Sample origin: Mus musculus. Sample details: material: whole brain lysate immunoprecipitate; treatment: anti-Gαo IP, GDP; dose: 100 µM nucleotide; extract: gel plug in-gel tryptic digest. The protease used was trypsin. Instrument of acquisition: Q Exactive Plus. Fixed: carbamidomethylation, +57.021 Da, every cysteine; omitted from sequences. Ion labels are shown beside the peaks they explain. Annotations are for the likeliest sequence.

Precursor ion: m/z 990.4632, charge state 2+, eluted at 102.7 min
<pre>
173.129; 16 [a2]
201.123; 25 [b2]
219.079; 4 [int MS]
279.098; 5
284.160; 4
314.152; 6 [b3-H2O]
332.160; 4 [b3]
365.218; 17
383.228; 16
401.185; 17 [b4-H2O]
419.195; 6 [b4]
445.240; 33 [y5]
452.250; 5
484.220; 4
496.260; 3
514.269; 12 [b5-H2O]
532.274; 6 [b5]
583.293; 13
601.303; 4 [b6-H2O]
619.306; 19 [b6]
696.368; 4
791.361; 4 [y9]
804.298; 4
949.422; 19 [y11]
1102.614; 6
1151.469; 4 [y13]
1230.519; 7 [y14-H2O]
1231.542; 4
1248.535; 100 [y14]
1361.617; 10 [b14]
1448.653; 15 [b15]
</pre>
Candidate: TVMSLSLPSDGTGDSSPGSGK (99%)
Modifications: none; Matched intensity: 79%; Source protein: G protein-regulated inducer of neurite outgrowth 3 (Gprin3, Q8BWS5); Protein's organism: Mus musculus